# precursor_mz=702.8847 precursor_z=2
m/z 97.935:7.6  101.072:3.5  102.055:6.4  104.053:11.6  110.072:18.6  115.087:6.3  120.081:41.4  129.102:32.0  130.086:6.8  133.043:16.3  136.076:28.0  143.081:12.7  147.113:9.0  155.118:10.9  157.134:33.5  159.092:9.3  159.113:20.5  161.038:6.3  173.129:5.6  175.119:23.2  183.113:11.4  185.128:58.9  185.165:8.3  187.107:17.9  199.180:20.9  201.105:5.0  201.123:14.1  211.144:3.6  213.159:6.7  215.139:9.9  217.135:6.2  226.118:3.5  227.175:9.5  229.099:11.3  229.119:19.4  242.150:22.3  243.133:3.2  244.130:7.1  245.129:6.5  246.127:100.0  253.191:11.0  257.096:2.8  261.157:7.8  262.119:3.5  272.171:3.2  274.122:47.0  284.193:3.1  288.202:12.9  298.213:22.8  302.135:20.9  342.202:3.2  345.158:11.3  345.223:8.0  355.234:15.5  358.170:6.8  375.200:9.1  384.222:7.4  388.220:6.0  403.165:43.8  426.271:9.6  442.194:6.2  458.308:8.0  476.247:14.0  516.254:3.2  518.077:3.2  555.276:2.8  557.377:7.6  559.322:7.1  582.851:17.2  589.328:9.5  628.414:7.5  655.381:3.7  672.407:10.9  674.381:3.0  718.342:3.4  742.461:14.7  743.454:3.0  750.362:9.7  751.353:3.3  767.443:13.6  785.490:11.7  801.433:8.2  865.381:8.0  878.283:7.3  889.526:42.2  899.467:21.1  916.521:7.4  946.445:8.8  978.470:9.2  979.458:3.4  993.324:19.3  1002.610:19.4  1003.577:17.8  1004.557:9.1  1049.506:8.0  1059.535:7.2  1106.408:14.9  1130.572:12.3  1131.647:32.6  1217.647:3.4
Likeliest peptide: C[+57.0215]LEIFNAVLGLR
Assignment confidence: 0.99
Calculated monoisotopic mass: 1403.7595 Da
Explained intensity: 33%
Bonds covered: 10 of 11
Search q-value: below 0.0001
Protein match: Nucleoporin NUP188 (NEMVEDRAFT_v1g242522, A7S363)
Residues whose order the peaks leave open: C1-L2
Peaks accounted for:
* 102.06 = imm(E)
* 120.08 = imm(F)
* 133.04 = a1
* 175.12 = y1
* 246.13 = a2
* 274.12 = b2
* 288.20 = y2
* 345.22 = y3
* 375.20 = int(IFN)
* 403.17 = b3
* 458.31 = y4
* 516.25 = b4
* 557.38 = y5
* 628.41 = y6
* 742.46 = y7
* 889.53 = y8
* 1002.61 = y9
* 1131.65 = y10

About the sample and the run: Sample organism: Nematostella vectensis. Peptides were produced with trypsin as the protease. The fragmentation method was HCD, and the measurements were made on Q Exactive.